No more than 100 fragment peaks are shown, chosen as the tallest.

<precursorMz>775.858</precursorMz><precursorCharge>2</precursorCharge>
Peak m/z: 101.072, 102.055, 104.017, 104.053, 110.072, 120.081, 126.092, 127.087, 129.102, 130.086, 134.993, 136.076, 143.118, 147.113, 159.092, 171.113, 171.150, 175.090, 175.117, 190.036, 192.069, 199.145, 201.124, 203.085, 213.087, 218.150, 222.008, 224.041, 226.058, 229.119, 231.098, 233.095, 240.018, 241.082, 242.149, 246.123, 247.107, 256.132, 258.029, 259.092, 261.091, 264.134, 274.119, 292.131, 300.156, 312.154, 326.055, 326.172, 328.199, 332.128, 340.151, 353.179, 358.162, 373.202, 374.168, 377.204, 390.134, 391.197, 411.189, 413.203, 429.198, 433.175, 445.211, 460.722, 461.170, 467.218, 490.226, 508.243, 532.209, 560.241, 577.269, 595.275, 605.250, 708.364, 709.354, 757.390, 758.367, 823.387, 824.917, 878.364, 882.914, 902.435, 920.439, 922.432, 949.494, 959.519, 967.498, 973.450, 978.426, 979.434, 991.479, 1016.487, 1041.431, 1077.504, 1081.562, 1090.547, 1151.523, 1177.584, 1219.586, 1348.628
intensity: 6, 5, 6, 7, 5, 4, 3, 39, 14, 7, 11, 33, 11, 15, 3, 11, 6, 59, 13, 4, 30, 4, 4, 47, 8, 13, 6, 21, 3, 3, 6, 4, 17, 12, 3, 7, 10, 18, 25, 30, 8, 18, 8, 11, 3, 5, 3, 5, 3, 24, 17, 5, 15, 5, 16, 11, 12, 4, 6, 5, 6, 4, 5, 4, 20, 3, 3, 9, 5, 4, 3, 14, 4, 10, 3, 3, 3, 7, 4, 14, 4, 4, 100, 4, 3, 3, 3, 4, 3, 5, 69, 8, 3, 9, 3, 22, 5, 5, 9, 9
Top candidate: AMEEVAPDLSMTEK (prob. 99%)
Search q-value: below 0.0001
Source protein: Uncharacterized oxidoreductase YqkF (yqkF, P54569)
Precursor neutral mass: 1549.701 Da
Residues the ladder does not order: A1-M2, T12-E13
Fragment assignments: imm. E at 102.055 | imm. M at 104.053 | y1-H2O at 129.102 | y1-NH3 at 130.086 | int VA-CO at 143.118 | y1 at 147.113 | int VA at 171.113 | a2 at 175.090 | int LS at 201.124 | b2 at 203.085 | int PD at 213.087 | int EV at 229.119 | int TE at 231.098 | int MT at 233.095 | int EE-H2O at 241.082 | int EE at 259.092 | int ME at 261.091 | int EVA at 300.156 | int PDL at 326.172 | b3 at 332.128 | int EEV-H2O at 340.151 | int EEV at 358.162 | y3 at 377.204 | int MEE at 390.134 | int PDLS at 413.203 | int EEVA at 429.198 | a4 at 433.175 | y8(2+) at 460.722 | b4 at 461.170 | y4 at 508.243 | b5 at 560.241 | y5-H2O at 577.269 | y5 at 595.275 | y6 at 708.364 | y7 at 823.387 | y8-H2O at 902.435 | y8 at 920.439 | y9 at 991.479 | y10 at 1090.547 | y11 at 1219.586 | y12 at 1348.628

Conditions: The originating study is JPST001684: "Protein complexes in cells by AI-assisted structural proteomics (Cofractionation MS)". Organism: Bacillus subtilis subsp. subtilis str. 168. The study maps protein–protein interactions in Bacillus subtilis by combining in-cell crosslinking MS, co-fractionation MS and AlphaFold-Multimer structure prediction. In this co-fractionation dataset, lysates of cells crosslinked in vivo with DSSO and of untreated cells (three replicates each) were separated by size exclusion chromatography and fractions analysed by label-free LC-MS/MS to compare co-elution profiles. Sample conditions: strain: 168. The proteins underwent trypsin digestion. The data come from Q Exactive.